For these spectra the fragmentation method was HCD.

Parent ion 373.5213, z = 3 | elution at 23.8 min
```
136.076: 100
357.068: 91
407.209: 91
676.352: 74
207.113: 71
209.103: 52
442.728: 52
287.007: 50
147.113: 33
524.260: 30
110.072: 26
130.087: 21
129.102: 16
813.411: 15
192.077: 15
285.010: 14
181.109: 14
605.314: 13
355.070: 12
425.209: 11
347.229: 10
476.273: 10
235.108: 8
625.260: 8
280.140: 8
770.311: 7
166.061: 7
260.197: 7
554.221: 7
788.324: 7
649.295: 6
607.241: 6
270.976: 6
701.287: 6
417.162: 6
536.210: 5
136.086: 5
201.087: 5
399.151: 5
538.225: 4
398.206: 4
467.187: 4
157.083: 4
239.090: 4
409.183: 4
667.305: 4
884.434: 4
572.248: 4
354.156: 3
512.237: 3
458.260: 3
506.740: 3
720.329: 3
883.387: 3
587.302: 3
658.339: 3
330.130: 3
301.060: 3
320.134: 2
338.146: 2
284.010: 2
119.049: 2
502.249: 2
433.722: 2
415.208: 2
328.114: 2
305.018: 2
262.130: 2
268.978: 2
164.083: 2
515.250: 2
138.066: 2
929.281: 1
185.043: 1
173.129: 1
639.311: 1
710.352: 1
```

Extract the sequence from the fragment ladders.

Precursor at m/z 373.5213 and 3+, hence neutral mass 1117.542 Da.

y series, C-terminal end first, starting from the mass of water plus a proton (19.018):
y1 147.113: +128.095 = K
y2 260.197: +113.084 = L/I
y3 347.229: +87.032 = S
y4 476.273: +129.044 = E
y5 605.314: +129.041 = E
y6 676.352: +71.038 = A
y7 813.411: +137.059 = H
From the last y ion up to MH+: 305.14 = a stretch that the mass alone does not identify

These steps get as far as {305.14}HAEESLK, leaving the gaps open. Read L as L or I.

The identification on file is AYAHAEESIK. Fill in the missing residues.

The gap of 305.14 is AYA, calculated 305.138.
Total: 1117.540 Da calculated, 1117.542 Da from the precursor.

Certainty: almost certain, 99%
Matched peaks: imm H (110.072); y1-H2O (129.102); y1-NH3 (130.087); imm Y (136.076); y1 (147.113); int(AH-CO) (181.109); int(AE) (201.087); a2 (207.113); int(AH) (209.103); b2 (235.108); y2 (260.197); int(AHA) (280.140); int(HAE-H2O) (320.134); int(AEE) (330.130); int(HAE) (338.146); y3 (347.229); y7-H2O++ (398.206); y7++ (407.209); int(AHAE) (409.183); int(AEES) (417.162); y8-H2O++ (433.722); y8++ (442.728); y4-H2O (458.260); int(HAEE) (467.187); y4 (476.273); y9-H2O++ (515.250); y9++ (524.260); y5-H2O (587.302); y5 (605.314); y6-H2O (658.339); y6 (676.352); y7 (813.411)